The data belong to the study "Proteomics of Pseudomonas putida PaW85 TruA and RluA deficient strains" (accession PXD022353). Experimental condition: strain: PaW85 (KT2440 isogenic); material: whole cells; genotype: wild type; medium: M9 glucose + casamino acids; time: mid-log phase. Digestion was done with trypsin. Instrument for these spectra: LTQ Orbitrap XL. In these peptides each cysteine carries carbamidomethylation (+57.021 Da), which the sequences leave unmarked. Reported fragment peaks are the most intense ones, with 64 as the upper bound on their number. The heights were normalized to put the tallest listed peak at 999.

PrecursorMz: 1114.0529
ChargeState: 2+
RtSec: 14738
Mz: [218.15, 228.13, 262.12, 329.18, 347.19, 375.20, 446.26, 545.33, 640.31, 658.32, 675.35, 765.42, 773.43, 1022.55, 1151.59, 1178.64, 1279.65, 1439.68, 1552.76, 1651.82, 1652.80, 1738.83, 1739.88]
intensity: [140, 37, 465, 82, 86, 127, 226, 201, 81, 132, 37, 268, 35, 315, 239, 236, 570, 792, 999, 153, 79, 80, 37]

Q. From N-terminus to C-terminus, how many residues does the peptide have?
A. A total of 21 residues.

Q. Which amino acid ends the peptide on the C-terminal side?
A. Residue: lysine (K).

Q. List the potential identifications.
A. FNLNSVLCGAEGSLGYVVEAK, 99%

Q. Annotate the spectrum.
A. 218.15 y2, 228.13 int(NL), 262.12 b2, 329.18 y3-H2O, 347.19 y3, 375.20 b3, 446.26 y4, 545.33 y5, 658.32 b6-NH3, 675.35 b6, 765.42 y7, 1022.55 y10, 1151.59 y11, 1279.65 y13, 1439.68 y14, 1552.76 y15, 1651.82 y16, 1738.83 y17

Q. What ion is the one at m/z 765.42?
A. The signal at m/z 765.42 corresponds to y7, namely the last 7 residues (GYVVEAK), charge 1+.

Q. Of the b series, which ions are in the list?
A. b2, b3 and b6.

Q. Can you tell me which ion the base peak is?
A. At m/z 1552.76: y15, corresponding to the last 15 residues (LCGAEGSLGYVVEAK), charge 1+.